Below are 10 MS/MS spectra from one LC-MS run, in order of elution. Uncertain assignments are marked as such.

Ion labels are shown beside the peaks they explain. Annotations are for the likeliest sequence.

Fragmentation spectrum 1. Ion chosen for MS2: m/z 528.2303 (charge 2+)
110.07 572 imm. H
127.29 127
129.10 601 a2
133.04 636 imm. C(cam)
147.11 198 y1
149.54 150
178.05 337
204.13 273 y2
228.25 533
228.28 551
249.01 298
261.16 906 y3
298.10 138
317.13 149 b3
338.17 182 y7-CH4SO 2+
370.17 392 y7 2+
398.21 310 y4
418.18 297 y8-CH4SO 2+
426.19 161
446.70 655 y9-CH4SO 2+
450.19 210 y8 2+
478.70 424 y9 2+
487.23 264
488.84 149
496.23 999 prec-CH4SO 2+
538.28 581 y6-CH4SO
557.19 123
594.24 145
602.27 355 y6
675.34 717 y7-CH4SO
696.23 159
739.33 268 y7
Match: VGC(+57.02)HGM(+15.99)HGGK (confidence 99%)

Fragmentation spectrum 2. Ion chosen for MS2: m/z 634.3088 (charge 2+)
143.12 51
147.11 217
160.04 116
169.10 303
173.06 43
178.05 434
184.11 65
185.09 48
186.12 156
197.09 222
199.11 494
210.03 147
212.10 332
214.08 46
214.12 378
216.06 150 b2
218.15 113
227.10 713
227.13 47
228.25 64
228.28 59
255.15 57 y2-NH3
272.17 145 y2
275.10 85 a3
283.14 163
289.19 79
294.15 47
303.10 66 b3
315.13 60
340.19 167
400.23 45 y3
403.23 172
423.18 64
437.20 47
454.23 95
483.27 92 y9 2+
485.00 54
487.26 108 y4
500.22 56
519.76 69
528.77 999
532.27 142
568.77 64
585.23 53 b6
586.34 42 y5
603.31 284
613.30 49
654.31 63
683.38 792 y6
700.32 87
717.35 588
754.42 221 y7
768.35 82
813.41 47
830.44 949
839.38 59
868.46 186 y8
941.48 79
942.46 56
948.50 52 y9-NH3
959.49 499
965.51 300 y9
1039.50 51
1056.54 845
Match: (+43.01)-GDSPNAPVSQPR (confidence 80%)

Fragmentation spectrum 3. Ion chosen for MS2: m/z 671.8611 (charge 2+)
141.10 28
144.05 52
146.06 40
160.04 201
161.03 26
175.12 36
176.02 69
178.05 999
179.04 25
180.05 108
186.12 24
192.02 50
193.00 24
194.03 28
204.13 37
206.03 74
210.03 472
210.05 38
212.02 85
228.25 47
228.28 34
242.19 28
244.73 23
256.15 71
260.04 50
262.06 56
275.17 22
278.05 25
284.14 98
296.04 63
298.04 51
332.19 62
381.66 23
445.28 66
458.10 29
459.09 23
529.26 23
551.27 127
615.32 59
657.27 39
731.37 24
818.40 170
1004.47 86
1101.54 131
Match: no peptide assigned

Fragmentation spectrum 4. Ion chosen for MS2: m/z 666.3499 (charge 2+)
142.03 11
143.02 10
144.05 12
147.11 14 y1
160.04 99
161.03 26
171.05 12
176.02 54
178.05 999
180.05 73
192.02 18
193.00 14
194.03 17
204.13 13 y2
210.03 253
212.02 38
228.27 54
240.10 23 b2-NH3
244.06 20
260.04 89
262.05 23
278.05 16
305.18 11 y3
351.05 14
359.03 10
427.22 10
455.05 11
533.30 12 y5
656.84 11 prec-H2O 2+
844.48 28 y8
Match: QQETPTIDITGK as its M+1 isotope (confidence 90%)

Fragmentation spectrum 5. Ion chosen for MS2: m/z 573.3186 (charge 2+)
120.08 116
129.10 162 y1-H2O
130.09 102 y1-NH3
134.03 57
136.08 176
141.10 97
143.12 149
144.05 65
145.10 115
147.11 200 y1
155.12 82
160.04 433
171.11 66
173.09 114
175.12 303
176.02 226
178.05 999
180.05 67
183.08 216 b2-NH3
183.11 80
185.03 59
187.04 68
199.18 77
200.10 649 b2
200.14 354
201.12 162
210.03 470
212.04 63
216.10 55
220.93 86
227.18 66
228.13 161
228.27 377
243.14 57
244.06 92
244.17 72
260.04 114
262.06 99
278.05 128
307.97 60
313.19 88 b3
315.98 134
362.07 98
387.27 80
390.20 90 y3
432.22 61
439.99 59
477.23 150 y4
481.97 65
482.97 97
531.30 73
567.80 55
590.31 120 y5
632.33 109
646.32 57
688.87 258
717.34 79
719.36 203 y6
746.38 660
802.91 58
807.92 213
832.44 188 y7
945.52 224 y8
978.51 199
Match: AQLLELSNEK as its M+1 isotope (confidence 99%)

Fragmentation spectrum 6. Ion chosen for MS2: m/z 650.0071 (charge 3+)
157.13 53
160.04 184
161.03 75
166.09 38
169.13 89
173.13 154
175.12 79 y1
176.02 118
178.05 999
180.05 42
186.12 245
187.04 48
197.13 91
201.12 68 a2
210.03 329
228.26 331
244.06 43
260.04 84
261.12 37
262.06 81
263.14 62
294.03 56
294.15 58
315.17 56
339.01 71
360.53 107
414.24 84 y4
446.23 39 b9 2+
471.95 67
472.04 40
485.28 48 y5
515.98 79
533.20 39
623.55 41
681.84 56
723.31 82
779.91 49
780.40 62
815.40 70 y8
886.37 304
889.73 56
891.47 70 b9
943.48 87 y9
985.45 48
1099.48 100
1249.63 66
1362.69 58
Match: VEHGGLLQGLQSQDAPAAR as its M+1 isotope (confidence 90%)

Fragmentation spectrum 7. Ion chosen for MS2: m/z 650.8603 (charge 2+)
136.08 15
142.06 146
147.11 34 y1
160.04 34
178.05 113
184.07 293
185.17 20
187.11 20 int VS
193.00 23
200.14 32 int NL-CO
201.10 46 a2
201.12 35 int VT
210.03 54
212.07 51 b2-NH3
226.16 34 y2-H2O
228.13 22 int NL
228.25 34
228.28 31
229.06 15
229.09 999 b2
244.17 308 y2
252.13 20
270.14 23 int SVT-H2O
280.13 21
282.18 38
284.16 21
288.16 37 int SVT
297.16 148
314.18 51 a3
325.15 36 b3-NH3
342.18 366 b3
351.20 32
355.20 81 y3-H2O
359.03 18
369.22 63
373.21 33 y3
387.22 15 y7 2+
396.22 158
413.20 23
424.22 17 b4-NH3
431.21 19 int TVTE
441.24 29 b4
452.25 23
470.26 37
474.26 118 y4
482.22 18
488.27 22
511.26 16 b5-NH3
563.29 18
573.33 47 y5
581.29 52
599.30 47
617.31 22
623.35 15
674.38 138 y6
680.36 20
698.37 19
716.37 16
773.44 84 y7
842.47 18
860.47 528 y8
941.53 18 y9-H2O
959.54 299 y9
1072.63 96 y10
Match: (+57.02)-GNLVSVTVTEPK (confidence 55%)

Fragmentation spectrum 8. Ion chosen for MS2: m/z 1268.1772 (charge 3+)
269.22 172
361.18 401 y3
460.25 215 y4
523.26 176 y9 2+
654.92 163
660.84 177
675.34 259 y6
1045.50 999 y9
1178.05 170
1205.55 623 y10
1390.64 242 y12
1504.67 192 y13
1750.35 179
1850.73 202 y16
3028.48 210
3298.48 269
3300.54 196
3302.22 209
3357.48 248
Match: EGC(+57.02)KPC(+57.02)DC(+57.02)DSIGSQDLQC(+57.02)DANGQC(+57.02)PC(+57.02)LTNVEGR as its M+2 isotope (confidence 70%) / EGC(+57.02)KPC(+57.02)DC(+57.02)DSIGSQDLQ(+0.98)C(+57.02)DANGQC(+57.02)PC(+57.02)LTNVEGR as its M+1 isotope (confidence 10%) / EGC(+57.02)KPC(+57.02)DC(+57.02)DSIGSQ(+0.98)DLQC(+57.02)DANGQC(+57.02)PC(+57.02)LTNVEGR as its M+1 isotope (confidence 5%)

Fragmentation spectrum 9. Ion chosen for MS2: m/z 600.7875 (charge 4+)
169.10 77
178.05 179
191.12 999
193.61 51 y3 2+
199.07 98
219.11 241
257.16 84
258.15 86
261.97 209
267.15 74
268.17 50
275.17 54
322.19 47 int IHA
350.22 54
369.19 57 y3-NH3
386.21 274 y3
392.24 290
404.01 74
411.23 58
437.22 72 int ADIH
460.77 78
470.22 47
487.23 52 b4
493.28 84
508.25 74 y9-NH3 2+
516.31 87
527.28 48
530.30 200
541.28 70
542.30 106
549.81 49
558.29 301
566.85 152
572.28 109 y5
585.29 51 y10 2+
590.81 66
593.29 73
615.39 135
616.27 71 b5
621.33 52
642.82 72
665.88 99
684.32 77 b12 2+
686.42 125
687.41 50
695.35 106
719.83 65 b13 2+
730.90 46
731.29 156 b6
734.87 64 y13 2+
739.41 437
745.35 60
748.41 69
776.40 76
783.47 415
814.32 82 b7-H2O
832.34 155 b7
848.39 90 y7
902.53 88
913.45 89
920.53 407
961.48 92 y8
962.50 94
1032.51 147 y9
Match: NRSEEDTVADIHAIFEGEPNR as its M+1 isotope (confidence 99%)

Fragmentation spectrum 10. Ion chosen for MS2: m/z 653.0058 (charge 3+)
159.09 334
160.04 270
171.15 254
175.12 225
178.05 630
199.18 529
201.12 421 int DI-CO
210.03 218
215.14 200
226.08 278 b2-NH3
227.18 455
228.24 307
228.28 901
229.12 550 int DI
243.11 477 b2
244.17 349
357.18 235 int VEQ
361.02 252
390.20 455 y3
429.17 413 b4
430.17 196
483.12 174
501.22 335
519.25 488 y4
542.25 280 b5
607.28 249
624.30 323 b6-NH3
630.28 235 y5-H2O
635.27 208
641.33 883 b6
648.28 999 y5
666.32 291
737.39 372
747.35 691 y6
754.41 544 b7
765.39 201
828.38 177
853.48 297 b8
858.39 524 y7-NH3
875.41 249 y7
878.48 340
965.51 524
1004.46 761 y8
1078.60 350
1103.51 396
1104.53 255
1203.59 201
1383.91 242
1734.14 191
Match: NQADIVLVVEQVQ(+0.98)ENEK as its M+1 isotope (confidence 90%)

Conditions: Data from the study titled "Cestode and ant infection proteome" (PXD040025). This one is from Temnothorax nylanderi. Digestion of the proteins employed trypsin. The fragmentation method was HCD, and the measurements were made on Q Exactive HF.